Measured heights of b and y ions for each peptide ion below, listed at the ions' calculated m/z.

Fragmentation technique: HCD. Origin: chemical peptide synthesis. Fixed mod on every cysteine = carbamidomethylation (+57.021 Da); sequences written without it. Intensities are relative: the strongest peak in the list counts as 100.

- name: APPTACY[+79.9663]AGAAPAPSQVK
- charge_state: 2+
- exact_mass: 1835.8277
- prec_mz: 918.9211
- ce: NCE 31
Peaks
147.113 / 3.00 (y1);
169.097 / 25.00 (b2);
246.181 / 7.00 (y2);
266.150 / 5.00 (b3);
367.198 / 12.00 (b4);
374.240 / 3.00 (y3);
438.235 / 11.00 (b5);
461.272 / 4.00 (y4);
558.325 / 52.98 (y5);
598.265 / 6.00 (b6);
629.362 / 5.00 (y6);
726.414 / 70.02 (y7);
797.452 / 22.00 (y8);
834.876 / 25.00 (y16²⁺);
841.295 / 11.00 (b7);
868.489 / 6.00 (y9);
883.403 / 100.00 (y17²⁺);
912.332 / 8.00 (b8);
925.510 / 21.00 (y10);
969.354 / 10.00 (b9);
996.547 / 18.01 (y11);
1040.391 / 23.00 (b10);
1111.428 / 27.00 (b11);
1208.481 / 10.00 (b12);
1239.577 / 10.00 (y12);
1279.518 / 9.00 (b13);
1399.608 / 16.00 (y13);
1470.645 / 12.00 (y14);
1571.692 / 6.00 (y15);
1668.745 / 23.00 (y16)

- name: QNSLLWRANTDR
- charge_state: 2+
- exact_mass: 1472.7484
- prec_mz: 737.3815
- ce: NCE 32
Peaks
175.119 / 100.00 (y1);
243.109 / 13.00 (b2);
290.146 / 3.00 (y2);
330.141 / 10.00 (b3);
391.194 / 2.00 (y3);
443.225 / 6.00 (b4);
459.731 / 3.00 (y7²⁺);
505.237 / 6.00 (y4);
516.273 / 3.00 (y8²⁺);
556.309 / 3.00 (b5);
572.815 / 4.00 (y9²⁺);
576.274 / 20.00 (y5);
616.331 / 7.00 (y10²⁺);
673.352 / 8.00 (y11²⁺);
898.489 / 3.00 (b7);
918.454 / 1.00 (y7);
969.526 / 2.00 (b8);
1083.569 / 3.00 (b9);
1184.617 / 1.00 (b10);
1299.644 / 60.01 (b11)

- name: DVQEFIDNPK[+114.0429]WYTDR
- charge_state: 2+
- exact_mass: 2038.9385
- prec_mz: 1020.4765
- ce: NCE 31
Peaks
175.119 / 22.00 (y1);
215.103 / 30.00 (b2);
290.146 / 9.00 (y2);
343.161 / 62.01 (b3);
391.194 / 30.00 (y3);
472.204 / 89.01 (b4);
540.267 / 11.00 (y7²⁺);
554.257 / 52.98 (y4);
597.289 / 3.00 (y8²⁺);
619.272 / 38.99 (b5);
732.356 / 8.00 (b6);
740.336 / 49.00 (y5);
784.878 / 6.00 (y11²⁺);
849.400 / 5.00 (y12²⁺);
961.426 / 5.00 (b8);
982.474 / 10.00 (y6);
1079.527 / 100.00 (y7);
1193.570 / 64.99 (y8);
1308.597 / 81.01 (y9);
1421.681 / 50.98 (y10);
1568.749 / 30.00 (y11);
1697.792 / 13.00 (y12)

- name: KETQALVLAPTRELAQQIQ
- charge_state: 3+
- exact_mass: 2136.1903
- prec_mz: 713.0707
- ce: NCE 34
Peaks
147.076 / 100.00 (y1);
244.129 / 3.00 (b4²⁺);
258.145 / 5.00 (b2);
260.160 / 24.00 (y2);
336.190 / 3.00 (b6²⁺);
359.193 / 2.00 (b3);
385.724 / 5.00 (b7²⁺);
388.219 / 1.00 (y3);
442.266 / 1.00 (b8²⁺);
487.251 / 2.00 (b4);
558.288 / 9.00 (b5);
671.372 / 15.00 (b6);
719.407 / 4.00 (b13²⁺);
770.441 / 23.00 (b7);
775.949 / 4.00 (b14²⁺);
811.467 / 10.00 (b15²⁺);
875.497 / 12.00 (b16²⁺);
883.525 / 10.00 (b8);
939.526 / 11.00 (b17²⁺);
954.562 / 5.00 (b9);
996.068 / 2.00 (b18²⁺);
1183.643 / 3.00 (y10)

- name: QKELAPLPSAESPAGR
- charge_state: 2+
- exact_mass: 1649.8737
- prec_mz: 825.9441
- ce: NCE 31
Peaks
257.161 / 3.00 (b2);
386.203 / 8.00 (b3);
400.230 / 3.00 (y4);
436.217 / 2.00 (y9²⁺);
487.262 / 6.00 (y5);
499.287 / 2.00 (b4);
570.325 / 7.00 (b5);
687.342 / 1.00 (y7);
761.915 / 2.00 (y15²⁺);
774.374 / 1.00 (y8);
780.461 / 2.00 (b7);
871.427 / 28.00 (y9);
984.511 / 3.00 (y10);
1081.564 / 100.00 (y11);
1152.601 / 21.00 (y12);
1265.685 / 11.00 (y13);
1394.727 / 9.00 (y14)

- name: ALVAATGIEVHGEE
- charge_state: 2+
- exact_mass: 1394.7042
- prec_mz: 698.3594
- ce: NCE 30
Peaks
148.060 / 12.00 (y1);
185.128 / 100.00 (b2);
284.197 / 75.00 (b3);
355.234 / 28.00 (b4);
426.271 / 12.00 (b5);
471.183 / 64.01 (y4);
527.319 / 4.00 (b6);
570.252 / 22.00 (y5);
584.340 / 2.00 (b7);
662.841 / 2.00 (y13²⁺);
699.294 / 23.00 (y6);
812.378 / 12.00 (y7);
869.400 / 58.01 (y8);
970.448 / 64.01 (y9);
1041.485 / 58.98 (y10);
1112.522 / 66.99 (y11);
1211.590 / 18.01 (y12)

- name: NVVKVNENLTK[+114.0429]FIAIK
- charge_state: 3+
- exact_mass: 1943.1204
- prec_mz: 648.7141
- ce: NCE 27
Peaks
147.113 / 31.01 (y1);
214.119 / 50.00 (b2);
260.197 / 14.00 (y2);
313.187 / 11.00 (b3);
331.234 / 18.01 (y3);
449.243 / 8.00 (b8²⁺);
467.790 / 18.01 (y7²⁺);
505.785 / 13.00 (b9²⁺);
524.332 / 16.00 (y8²⁺);
540.350 / 12.00 (b5);
591.386 / 26.00 (y5);
752.430 / 9.00 (y12²⁺);
783.436 / 12.00 (b7);
807.454 / 9.00 (b13²⁺);
816.478 / 42.99 (y13²⁺);
833.524 / 33.01 (y6);
866.012 / 100.00 (y14²⁺);
897.479 / 23.00 (b8);
934.572 / 54.00 (y7);
1010.563 / 10.00 (b9);
1111.611 / 10.00 (b10)

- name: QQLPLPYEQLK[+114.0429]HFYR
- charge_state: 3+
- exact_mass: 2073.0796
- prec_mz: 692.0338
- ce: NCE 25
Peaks
175.119 / 1.00 (y1);
257.124 / 11.00 (b2);
338.182 / 2.00 (y2);
370.208 / 7.00 (b3);
485.251 / 3.00 (y3);
489.269 / 1.00 (y6²⁺);
617.820 / 2.00 (y8²⁺);
622.310 / 4.00 (y4);
699.352 / 2.00 (y9²⁺);
747.878 / 73.00 (y10²⁺);
804.420 / 8.00 (y11²⁺);
852.946 / 100.00 (y12²⁺);
864.448 / 4.00 (y5);
909.489 / 25.00 (y13²⁺);
977.532 / 2.00 (y6);
1105.590 / 2.00 (y7);
1234.633 / 2.00 (y8)

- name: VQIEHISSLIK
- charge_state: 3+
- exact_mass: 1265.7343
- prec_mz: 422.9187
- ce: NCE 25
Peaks
147.113 / 28.37 (y1);
228.134 / 28.37 (b2);
260.197 / 8.95 (y2);
304.164 / 4.48 (b5²⁺);
399.248 / 50.73 (y7²⁺);
460.313 / 4.48 (y4);
463.769 / 17.91 (y8²⁺);
520.311 / 100.00 (y9²⁺);
547.345 / 32.84 (y5);
584.340 / 50.73 (y10²⁺);
607.320 / 7.46 (b5);
660.429 / 20.90 (y6);
797.488 / 16.42 (y7);
926.531 / 11.94 (y8);
1007.552 / 1.49 (b9)

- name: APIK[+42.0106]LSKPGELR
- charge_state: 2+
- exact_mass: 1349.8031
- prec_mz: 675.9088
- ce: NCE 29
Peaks
169.097 / 33.01 (b2);
175.119 / 17.00 (y1);
282.181 / 9.00 (b3);
288.203 / 56.98 (y2);
452.287 / 60.99 (b4);
535.322 / 46.00 (y9²⁺);
565.371 / 35.01 (b5);
571.320 / 85.01 (y5);
591.864 / 24.00 (y10²⁺);
640.390 / 74.02 (y11²⁺);
652.403 / 14.00 (b6);
699.415 / 25.00 (y6);
780.498 / 16.00 (b7);
786.447 / 100.00 (y7);
899.531 / 87.01 (y8);
1063.615 / 17.00 (b10);
1069.636 / 40.99 (y9);
1176.699 / 4.00 (b11);
1182.720 / 20.00 (y10)

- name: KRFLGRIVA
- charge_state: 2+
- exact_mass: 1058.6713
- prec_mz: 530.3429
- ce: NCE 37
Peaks
189.123 / 18.01 (y2);
285.203 / 17.00 (b2);
379.743 / 71.00 (b6²⁺);
436.285 / 21.00 (b7²⁺);
466.295 / 35.01 (y8²⁺);
485.819 / 22.00 (b8²⁺);
515.330 / 16.00 (y5);
628.414 / 24.00 (y6);
775.482 / 100.00 (y7)

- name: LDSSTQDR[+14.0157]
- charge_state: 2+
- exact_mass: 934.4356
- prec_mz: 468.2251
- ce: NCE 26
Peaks
189.135 / 5.00 (y1);
229.118 / 46.00 (b2);
304.162 / 5.00 (y2);
316.150 / 10.00 (b3);
403.182 / 4.00 (b4);
432.220 / 6.00 (y3);
533.268 / 26.00 (y4);
620.300 / 22.00 (y5);
707.332 / 100.00 (y6);
822.359 / 47.00 (y7)

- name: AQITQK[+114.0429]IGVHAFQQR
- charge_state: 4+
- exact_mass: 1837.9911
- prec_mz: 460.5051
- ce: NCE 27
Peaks
175.119 / 8.00 (y1);
200.103 / 79.00 (b2);
313.187 / 14.00 (b3);
393.704 / 47.00 (y6²⁺);
414.235 / 14.00 (b4);
431.236 / 17.00 (y3);
433.242 / 9.00 (y10³⁺);
443.238 / 8.00 (y7²⁺);
471.749 / 100.00 (y8²⁺);
475.928 / 10.00 (y11³⁺);
509.611 / 68.02 (y12³⁺);
528.291 / 99.02 (y9²⁺);
542.293 / 6.00 (b5);
547.306 / 47.00 (y13³⁺);
578.305 / 37.01 (y4);
649.342 / 98.00 (y5);
704.888 / 34.01 (b12²⁺);
713.389 / 35.01 (y11²⁺);
763.913 / 68.02 (y12²⁺);
786.401 / 16.00 (y6);
942.490 / 16.00 (y8)